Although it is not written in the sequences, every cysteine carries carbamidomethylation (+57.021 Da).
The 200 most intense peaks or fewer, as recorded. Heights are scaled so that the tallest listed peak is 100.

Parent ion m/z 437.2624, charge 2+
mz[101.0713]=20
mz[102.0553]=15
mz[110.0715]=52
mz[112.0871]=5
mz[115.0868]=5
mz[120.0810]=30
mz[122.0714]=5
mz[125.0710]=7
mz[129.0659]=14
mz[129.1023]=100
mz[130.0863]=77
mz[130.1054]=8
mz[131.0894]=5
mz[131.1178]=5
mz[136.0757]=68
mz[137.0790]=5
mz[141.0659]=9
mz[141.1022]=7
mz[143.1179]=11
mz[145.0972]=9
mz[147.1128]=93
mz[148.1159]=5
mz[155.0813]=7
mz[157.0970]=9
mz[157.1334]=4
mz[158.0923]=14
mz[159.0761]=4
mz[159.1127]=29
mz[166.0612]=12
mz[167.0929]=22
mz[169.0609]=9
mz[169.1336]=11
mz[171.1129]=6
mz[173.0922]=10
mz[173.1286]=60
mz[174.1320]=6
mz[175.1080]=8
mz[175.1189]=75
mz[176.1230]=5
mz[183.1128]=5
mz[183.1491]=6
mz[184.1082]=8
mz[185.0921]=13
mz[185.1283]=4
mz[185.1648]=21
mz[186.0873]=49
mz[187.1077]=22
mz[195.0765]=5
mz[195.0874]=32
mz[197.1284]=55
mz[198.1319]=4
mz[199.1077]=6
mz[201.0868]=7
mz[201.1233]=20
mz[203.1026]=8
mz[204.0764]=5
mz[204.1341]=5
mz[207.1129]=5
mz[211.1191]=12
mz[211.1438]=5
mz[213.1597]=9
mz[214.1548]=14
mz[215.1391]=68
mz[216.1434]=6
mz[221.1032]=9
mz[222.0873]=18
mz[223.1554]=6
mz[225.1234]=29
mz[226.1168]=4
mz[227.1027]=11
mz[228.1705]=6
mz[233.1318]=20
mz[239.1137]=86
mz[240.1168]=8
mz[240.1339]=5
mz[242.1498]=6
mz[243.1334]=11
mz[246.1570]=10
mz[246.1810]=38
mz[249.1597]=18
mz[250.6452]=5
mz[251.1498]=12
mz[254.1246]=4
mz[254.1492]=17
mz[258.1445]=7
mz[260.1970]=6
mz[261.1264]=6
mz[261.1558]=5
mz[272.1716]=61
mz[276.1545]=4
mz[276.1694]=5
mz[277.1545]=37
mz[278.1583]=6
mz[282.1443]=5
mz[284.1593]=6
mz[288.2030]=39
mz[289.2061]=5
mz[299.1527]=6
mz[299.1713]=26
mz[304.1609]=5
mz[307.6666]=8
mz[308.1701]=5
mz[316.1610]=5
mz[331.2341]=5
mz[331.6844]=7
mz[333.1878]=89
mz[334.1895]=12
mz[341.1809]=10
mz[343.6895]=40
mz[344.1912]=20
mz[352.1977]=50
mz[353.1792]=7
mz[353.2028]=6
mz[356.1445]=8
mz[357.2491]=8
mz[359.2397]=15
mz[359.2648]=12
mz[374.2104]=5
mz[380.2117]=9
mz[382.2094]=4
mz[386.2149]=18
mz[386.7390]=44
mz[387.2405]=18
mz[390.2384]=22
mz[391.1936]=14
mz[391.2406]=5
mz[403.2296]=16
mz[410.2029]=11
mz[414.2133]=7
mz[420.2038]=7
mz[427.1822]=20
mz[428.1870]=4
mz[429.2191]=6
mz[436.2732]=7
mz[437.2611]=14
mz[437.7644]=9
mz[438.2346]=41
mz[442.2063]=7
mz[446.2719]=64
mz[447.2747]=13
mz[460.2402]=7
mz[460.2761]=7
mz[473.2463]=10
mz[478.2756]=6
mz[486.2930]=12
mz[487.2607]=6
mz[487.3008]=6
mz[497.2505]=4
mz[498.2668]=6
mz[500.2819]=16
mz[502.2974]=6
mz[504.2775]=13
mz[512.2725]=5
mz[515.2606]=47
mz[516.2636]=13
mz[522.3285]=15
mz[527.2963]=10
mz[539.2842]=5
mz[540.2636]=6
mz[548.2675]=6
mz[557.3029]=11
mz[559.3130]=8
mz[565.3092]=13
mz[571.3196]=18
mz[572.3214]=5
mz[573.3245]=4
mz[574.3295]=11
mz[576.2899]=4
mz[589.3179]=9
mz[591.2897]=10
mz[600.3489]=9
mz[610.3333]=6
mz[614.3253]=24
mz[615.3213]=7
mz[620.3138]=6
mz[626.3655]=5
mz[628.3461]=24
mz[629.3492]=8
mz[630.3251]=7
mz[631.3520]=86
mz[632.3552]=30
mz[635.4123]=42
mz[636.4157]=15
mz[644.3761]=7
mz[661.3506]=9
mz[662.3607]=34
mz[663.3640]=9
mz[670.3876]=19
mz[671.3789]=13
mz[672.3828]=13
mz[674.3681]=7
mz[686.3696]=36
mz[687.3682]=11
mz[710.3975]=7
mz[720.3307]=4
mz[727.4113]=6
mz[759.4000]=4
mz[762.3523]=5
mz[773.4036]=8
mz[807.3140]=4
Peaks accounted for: 147.1128 y1, 246.1810 y2, 359.2648 y3, 522.3285 y4, 635.4123 y5, 386.7390 y6^2, 239.1137 b2, 352.1977 b3, 515.2606 b4, 628.3461 b5, 727.4113 b6, 129.1023 y1-18, 130.0863 y1-17, 228.1705 y2-18, 221.1032 b2-18, 497.2505 b4-18, 610.3333 b5-18, 211.1191 a2, 600.3489 a5, 437.2611 p^2, 390.2384 int LYI, 414.2133 int HLY, 527.2963 int HLYI, 110.0715 H immonium, 136.0757 Y immonium, 130.1054 y1-18 isotope, 131.0894 y1-17 isotope, 137.0790 Y immonium isotope, 148.1159 y1 isotope, 240.1168 b2 isotope, 353.2028 b3 isotope, 387.2405 y6^2 isotope, 391.2406 int LYI isotope, 437.7644 p^2 isotope, 516.2636 b4 isotope, 629.3492 b5 isotope, 636.4157 y5 isotope
Rank 1: THLYIVK
Reliability: 0.99
Modified residues: none; Elemental formula: C42H68N10O10; Theoretical neutral mass: 872.5120 Da; Share of listed intensity explained: 30%; Bond coverage: 6 of 6; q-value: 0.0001; Precursor neutral mass: 872.510 Da
Likely interfering peptide: VSPEEAIK [z=2] - 187.1077 b2, 260.1970 y2, 284.1593 b3, 331.2341 y3, 460.2761 y4, 589.3179 y5, 686.3696 y6, 773.4036 y7

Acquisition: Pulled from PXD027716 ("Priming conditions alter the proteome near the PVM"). The sample material stems from Mus musculus. Recorded for this sample: strain: T. gondii ME49 expressing GFP and luciferase; material: bone marrow-derived dendritic cells; treatment: Toxoplasma gondii infection; time: 2 h post-infection. Protease: trypsin. How were the spectra acquired? On Q Exactive HF, using HCD.